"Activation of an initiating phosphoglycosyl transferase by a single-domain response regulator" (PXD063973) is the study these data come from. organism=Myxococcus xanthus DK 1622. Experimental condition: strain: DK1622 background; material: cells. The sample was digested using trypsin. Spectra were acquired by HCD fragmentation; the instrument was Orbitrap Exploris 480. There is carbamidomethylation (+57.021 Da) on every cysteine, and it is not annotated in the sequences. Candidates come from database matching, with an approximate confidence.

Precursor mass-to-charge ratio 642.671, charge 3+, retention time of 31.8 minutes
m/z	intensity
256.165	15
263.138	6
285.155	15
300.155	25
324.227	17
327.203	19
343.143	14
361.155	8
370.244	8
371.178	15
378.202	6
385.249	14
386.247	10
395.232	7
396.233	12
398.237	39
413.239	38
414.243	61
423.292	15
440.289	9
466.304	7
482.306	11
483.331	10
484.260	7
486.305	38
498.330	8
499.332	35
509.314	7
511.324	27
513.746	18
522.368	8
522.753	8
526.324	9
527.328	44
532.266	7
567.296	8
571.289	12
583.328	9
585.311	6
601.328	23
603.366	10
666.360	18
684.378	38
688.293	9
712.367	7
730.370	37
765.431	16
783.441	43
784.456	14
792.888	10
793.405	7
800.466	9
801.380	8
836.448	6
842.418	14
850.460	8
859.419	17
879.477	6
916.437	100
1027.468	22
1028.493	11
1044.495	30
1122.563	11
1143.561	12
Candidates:
#1 VTCPLLVVQGEEDTRLP | 0.99
Molecular formula: C83H140N22O28S | Share of listed intensity explained: 50% | Bonds covered: 11 of 16 | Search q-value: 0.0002 | Taxon: Myxococcus xanthus | Precursor neutral mass: 1924.991 Da | Specificity: one end was not made by the enzyme
Peak annotations:
256.165	15	unassigned
263.138	6	unassigned
285.155	15	int. VQG
300.155	25	unassigned
324.227	17	int. PLL
327.203	19	int. VVQ
343.143	14	b3-18
361.155	8	b3
370.244	8	unassigned
371.178	15	unassigned
378.202	6	unassigned
385.249	14	y3
386.247	10	unassigned
395.232	7	unassigned
396.233	12	unassigned
398.237	39	unassigned
413.239	38	unassigned
414.243	61	unassigned
423.292	15	unassigned
440.289	9	int. LVVQ
466.304	7	unassigned
482.306	11	unassigned
483.331	10	unassigned
484.260	7	int. CPLL
486.305	38	y4
498.330	8	unassigned
499.332	35	unassigned
509.314	7	unassigned
511.324	27	unassigned
513.746	18	y9-18(2+)
522.368	8	int. PLLVV
522.753	8	y9(2+)
526.324	9	unassigned
527.328	44	unassigned
532.266	7	unassigned
567.296	8	unassigned
571.289	12	b5
583.328	9	y5-18
585.311	6	unassigned
601.328	23	y5
603.366	10	unassigned
666.360	18	b6-18
684.378	38	b6
688.293	9	unassigned
712.367	7	y6-18
730.370	37	y6
765.431	16	b7-18
783.441	43	b7
784.456	14	unassigned
792.888	10	unassigned
793.405	7	unassigned
800.466	9	unassigned
801.380	8	unassigned
836.448	6	unassigned
842.418	14	unassigned
850.460	8	unassigned
859.419	17	y7
879.477	6	unassigned
916.437	100	y8
1027.468	22	y9-17
1028.493	11	unassigned
1044.495	30	y9
1122.563	11	unassigned
1143.561	12	y10